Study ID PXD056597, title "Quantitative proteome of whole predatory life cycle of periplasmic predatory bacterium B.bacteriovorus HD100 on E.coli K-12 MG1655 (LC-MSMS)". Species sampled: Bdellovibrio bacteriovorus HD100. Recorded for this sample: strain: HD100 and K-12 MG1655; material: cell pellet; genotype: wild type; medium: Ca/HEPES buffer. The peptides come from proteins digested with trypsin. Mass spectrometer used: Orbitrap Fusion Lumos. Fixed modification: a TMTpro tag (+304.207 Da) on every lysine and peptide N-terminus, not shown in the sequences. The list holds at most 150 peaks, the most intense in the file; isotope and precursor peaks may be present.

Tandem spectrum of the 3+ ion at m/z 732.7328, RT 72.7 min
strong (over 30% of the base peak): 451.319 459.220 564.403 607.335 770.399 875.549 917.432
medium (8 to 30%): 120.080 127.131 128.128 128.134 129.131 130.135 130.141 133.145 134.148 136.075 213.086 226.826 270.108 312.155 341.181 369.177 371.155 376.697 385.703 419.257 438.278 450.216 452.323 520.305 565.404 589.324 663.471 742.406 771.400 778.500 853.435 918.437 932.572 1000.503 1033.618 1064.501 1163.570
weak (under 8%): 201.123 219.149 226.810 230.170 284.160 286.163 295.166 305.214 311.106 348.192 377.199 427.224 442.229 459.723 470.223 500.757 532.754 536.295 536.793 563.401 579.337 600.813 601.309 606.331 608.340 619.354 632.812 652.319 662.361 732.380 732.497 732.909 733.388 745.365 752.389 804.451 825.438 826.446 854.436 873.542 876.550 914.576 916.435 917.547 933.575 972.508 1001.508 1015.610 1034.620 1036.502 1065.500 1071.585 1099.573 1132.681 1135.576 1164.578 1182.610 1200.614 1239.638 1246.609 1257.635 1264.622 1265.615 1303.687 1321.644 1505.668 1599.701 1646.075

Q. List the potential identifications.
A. NTSYM[Oxidation]FVTGPDVIK, 99%

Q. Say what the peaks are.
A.
- Imm-F, 120.080
- tag reporter, 127.131
- tag reporter, 128.128
- tag reporter, 128.134
- tag reporter, 129.131
- tag reporter, 130.135
- tag reporter, 130.141
- tag reporter, 133.145
- tag reporter, 134.148
- Imm-Y, 136.075
- int. VT, 201.123
- int. PD, 213.086
- int. GPD, 270.108
- intact tag, 305.214
- int. YM[Oxidation], 311.106
- int. PDV, 312.155
- int. FVT, 348.192
- int. GPDV, 369.177
- int. TGPD, 371.155
- b1, 419.257
- y5++, 438.278
- y1, 451.319
- y1 M+1, 452.323
- b2, 520.305
- y2, 564.403
- y2 M+1, 565.404
- a3, 579.337
- b3-H2O, 589.324
- b3, 607.335
- b3 M+1, 608.340
- y3, 663.471
- a4, 742.406
- b4-H2O, 752.389
- b4, 770.399
- b4 M+1, 771.400
- y4, 778.500
- b5-CH4SO, 853.435
- b5-CH4SO M+1, 854.436
- y5, 875.549
- y5 M+1, 876.550
- b5, 917.432
- b5 M+1, 918.437
- y6, 932.572
- y6 M+1, 933.575
- b6-CH4SO, 1000.503
- b6-CH4SO M+1, 1001.508
- y7-H2O, 1015.610
- y7, 1033.618
- y7 M+1, 1034.620
- a6, 1036.502
- b6, 1064.501
- b6 M+1, 1065.500
- b7-CH4SO, 1099.573
- y8, 1132.681
- a7, 1135.576
- b7, 1163.570
- b7 M+1, 1164.578
- b8-CH4SO, 1200.614
- b8-H2O, 1246.609
- b9-CH4SO, 1257.635
- b8, 1264.622
- b8 M+1, 1265.615
- b9, 1321.644